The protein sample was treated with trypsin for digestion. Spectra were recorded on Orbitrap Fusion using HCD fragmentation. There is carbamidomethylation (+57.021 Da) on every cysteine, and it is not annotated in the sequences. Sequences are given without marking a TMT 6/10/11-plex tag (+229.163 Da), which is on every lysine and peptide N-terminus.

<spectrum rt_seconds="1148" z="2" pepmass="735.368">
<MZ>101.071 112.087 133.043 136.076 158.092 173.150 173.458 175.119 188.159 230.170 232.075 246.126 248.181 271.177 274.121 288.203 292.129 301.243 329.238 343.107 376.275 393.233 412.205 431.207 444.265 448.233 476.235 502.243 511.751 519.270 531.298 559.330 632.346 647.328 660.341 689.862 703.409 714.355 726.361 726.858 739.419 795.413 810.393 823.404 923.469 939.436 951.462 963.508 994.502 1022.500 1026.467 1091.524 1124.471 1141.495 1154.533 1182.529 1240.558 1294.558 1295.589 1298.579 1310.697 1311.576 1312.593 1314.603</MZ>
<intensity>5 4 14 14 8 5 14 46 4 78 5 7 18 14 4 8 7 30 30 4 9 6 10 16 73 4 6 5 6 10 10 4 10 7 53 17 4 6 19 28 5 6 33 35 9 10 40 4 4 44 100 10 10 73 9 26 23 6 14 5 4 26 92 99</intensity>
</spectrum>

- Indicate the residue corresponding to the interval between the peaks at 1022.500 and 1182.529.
  Difference 160.029, in line with cysteine (C) with carbamidomethylation (residue mass 160.031).

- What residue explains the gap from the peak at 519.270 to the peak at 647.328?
  Subtraction gives 128.058, which matches the residue mass of glutamine (Q) (128.059).

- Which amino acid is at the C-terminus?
  Arginine [R].

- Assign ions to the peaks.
  175.119 -> y1, 288.203 -> y2, 448.233 -> y3, 519.270 -> y4, 647.328 -> y5, 810.393 -> y6, 939.436 -> y7, 1026.467 -> y8, 1141.495 -> y9, 329.238 -> b1, 444.265 -> b2, 531.298 -> b3, 660.341 -> b4, 823.404 -> b5, 951.462 -> b6, 1022.500 -> b7, 1182.529 -> b8, 158.092 -> y1-NH3, 271.177 -> y2-NH3, 431.207 -> y3-NH3, 502.243 -> y4-NH3, 1124.471 -> y9-NH3, 301.243 -> a1, 632.346 -> a4, 795.413 -> a5, 923.469 -> a6, 994.502 -> a7, 1154.533 -> a8, 726.361 -> parent-H2O^2, 726.858 -> parent-NH3^2, 232.075 -> int AC, 246.126 -> int CL-CO, 274.121 -> int CL, 292.129 -> int YQ, 101.071 -> imm(Q), 112.087 -> imm(R-NH3), 133.043 -> imm(C(cam)), 136.076 -> imm(Y), 230.170 -> whole tag

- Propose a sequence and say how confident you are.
    VDSEYQACLR [near certain]

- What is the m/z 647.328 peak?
  m/z 647.328 represents y5, namely the last 5 residues (QACLR), charge 1+.

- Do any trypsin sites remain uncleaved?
  Zero missed sites.

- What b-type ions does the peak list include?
  b1, b2, b3, b4, b5, b6, b7 and b8.

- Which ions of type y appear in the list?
  y1, y2, y3, y4, y5, y6, y7, y8 and y9.